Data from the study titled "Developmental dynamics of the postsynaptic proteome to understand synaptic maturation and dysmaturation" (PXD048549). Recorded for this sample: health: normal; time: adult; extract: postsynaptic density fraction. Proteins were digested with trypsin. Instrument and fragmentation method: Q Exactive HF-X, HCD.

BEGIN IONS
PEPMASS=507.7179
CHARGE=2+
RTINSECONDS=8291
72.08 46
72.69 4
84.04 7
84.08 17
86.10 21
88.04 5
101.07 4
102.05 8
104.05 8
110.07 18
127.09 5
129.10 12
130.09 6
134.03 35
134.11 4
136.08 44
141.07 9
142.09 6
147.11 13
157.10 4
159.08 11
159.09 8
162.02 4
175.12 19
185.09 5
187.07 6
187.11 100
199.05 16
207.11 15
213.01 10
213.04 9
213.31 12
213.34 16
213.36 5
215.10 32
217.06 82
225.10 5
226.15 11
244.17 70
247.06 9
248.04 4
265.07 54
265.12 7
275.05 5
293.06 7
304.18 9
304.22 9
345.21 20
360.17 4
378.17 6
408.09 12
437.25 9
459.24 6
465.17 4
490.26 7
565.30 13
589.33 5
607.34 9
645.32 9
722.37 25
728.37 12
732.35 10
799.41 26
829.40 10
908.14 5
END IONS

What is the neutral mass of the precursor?
With 1.00728 as the proton mass, (m/z − 1.00728) × 2 = 1013.421 Da.

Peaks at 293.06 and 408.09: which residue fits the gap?
The residue matching the gap of 115.03 is aspartate (D), residue mass 115.03.

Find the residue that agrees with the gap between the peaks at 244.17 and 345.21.
Gap of 101.04 observed, consistent with residue mass 101.05 for threonine (T).

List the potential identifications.
C[+58.0055]MDVYTPK
Conf.: firm
Alternative assignments: none

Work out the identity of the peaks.
244.17 is y_2; 265.07 is a_2; 72.08 is imm. V; 136.08 is imm. Y; 134.03 is a_1; 722.37 is y_6; 345.21 is y_3; 84.08 is imm. K-NH3; 147.11 is y_1; 408.09 is b_3; 129.10 is y_1-H2O; 226.15 is y_2-H2O; 304.18 is y_5²⁺; 607.34 is y_5; 104.05 is imm. M; 490.26 is y_4-H2O; 293.06 is b_2; 378.17 is int. DVY; 130.09 is y_1-NH3; 275.05 is b_2-H2O; 88.04 is imm. D; 589.33 is y_5-H2O
Likely interfering peptide: DVAYQYVR (2+, m/z 507.26): 175.12 is y_1; 215.10 is b_2; 437.25 is y_3; 565.30 is y_4; 728.37 is y_5; 799.41 is y_6